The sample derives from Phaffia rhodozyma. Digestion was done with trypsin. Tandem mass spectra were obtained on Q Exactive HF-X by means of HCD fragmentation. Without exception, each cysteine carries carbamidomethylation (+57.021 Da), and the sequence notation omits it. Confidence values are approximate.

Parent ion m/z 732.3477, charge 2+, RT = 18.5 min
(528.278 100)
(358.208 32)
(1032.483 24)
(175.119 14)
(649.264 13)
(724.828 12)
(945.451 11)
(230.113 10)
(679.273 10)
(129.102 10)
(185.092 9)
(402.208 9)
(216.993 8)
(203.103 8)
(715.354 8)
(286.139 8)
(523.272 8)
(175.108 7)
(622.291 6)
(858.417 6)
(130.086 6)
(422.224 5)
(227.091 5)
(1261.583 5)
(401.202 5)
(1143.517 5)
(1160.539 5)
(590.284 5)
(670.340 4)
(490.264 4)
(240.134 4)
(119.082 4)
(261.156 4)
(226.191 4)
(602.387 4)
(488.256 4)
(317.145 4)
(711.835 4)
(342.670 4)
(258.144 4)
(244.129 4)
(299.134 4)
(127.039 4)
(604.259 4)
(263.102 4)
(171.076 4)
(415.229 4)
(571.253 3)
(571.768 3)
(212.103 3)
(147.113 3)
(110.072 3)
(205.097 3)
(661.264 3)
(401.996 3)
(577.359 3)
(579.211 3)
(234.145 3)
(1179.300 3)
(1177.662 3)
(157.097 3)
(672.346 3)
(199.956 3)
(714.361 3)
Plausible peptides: {"TTTQSSSTFTSTSK": "99%"}
Modifications: none; Chemical formula: C59H98N16O27; Monoisotopic mass: 1462.6787 Da; Mass error: +1.4 ppm; Share of listed intensity explained: 30%; Backbone bonds with an ion: 10 of 13; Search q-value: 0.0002
Peak assignments: 1032.483 -> y10; 945.451 -> y9; 129.102 -> y1-H2O; 185.092 -> b2-H2O; 203.103 -> b2; 286.139 -> b3-H2O; 523.272 -> y5; 175.108 -> a2; 622.291 -> y12-H2O++; 858.417 -> y8; 130.086 -> y1-NH3; 422.224 -> y4; 1261.583 -> y12; 1143.517 -> y11-NH3; 1160.539 -> y11; 670.340 -> y6; 317.145 -> internal TQS; 299.134 -> internal TQS-H2O; 571.768 -> y11-H2O++; 147.113 -> y1; 234.145 -> y2